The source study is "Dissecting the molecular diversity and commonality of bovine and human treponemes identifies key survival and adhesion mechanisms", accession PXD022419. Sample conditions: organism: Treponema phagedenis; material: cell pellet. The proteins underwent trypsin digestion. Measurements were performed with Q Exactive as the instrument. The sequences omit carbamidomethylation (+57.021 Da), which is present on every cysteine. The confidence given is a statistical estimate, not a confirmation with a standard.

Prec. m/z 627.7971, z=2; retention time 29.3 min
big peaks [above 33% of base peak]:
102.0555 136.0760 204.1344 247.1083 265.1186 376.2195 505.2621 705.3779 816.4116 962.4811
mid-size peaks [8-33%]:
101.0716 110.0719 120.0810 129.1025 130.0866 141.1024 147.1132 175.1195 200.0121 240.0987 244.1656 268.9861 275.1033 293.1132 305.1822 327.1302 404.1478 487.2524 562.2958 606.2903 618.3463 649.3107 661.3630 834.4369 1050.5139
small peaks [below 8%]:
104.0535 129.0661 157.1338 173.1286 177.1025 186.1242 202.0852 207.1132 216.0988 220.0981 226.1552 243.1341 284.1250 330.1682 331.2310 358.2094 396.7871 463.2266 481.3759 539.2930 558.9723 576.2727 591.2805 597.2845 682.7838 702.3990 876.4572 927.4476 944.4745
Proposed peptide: EYEQSLEATGK (confident, 99%)
Modifications: none
Chemical formula: C53H83N13O22
Calculated mass: 1253.5776 Da
Matched intensity: 64%
Backbone bonds with an ion: 8 of 10
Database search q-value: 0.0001
Order not shown by the fragments: E1-Y2, E3-Q4
Peak assignments: 147.1132 is y1, 204.1344 is y2, 305.1822 is y3, 376.2195 is y4, 505.2621 is y5, 618.3463 is y6, 705.3779 is y7, 962.4811 is y9, 293.1132 is b2, 129.1025 is y1-H2O, 130.0866 is y1-NH3, 186.1242 is y2-H2O, 358.2094 is y4-H2O, 487.2524 is y5-H2O, 816.4116 is y8-NH3, 944.4745 is y9-H2O, 275.1033 is b2-H2O, 404.1478 is b3-H2O, 102.0555 is a1, 265.1186 is a2, 216.0988 is QS internal, 243.1341 is LE internal, 330.1682 is SLE internal, 101.0716 is Q immonium, 136.0760 is Y immonium